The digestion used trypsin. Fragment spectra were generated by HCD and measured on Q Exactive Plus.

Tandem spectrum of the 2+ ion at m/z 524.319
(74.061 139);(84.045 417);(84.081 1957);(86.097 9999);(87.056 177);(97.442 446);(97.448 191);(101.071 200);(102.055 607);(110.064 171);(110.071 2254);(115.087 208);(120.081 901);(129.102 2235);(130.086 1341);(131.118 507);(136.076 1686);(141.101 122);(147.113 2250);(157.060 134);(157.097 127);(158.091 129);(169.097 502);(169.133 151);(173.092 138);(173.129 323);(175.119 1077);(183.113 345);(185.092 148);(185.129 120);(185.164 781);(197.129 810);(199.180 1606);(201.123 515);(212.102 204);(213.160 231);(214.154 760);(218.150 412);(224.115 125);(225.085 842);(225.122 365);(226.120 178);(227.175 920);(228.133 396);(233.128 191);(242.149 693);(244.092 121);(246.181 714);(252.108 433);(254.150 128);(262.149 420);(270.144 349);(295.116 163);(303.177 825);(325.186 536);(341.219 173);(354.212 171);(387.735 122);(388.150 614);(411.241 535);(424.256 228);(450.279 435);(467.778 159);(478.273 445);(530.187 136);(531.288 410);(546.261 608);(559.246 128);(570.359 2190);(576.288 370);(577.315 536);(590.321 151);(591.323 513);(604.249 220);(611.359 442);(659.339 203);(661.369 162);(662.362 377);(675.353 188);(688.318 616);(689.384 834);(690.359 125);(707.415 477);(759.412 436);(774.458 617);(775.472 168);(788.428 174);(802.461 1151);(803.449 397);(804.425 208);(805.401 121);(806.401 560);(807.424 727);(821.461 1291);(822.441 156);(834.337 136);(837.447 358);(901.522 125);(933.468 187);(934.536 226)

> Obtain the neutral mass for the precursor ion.
Result 1046.623 Da; calc: (m/z − 1.00728) × 2.

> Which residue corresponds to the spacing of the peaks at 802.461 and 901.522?
The spacing of 99.061 matches valine (V), whose residue mass is 99.068.

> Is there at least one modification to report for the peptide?
None to report.

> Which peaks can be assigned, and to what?
147.113 -> y1 +K, 246.181 -> y2 +V, 570.359 -> y5 +PNI, 707.415 -> y6 +H, 354.212 -> y6++, 821.461 -> y7 +N, 411.241 -> y7++, 934.536 -> y8 +L, 467.778 -> y8++, 227.175 -> b2 +IL, 341.219 -> b3 +N, 478.273 -> b4 +H, 689.384 -> b6 +PN, 802.461 -> b7 +I, 901.522 -> b8 +V, 129.102 -> y1-H2O, 130.086 -> y1-NH3, 804.425 -> y7-NH3, 199.180 -> a2, 450.279 -> a4, 774.458 -> a7, 185.164 -> int(IV-CO), 212.102 -> int(PN), 213.160 -> int(IV), 224.115 -> int(NH-CO), 228.133 -> int(LN), 252.108 -> int(NH), 325.186 -> int(PNI), 424.256 -> int(PNIV), 84.081 -> K-NH3 immonium, 86.097 -> L/I immonium, 87.056 -> N immonium, 110.071 -> H immonium

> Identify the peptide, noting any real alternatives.
- ILNHPNIVK (99%)

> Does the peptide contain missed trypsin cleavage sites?
Zero.

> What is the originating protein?
Serine/threonine-protein kinase MARK1 (Mark1, Q8VHJ5), residues 113 to 121 (not unique: other genes encoding it, 1).

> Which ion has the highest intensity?
m/z 86.097 corresponds to L/I immonium, i.e. the immonium ion of leucine or isoleucine.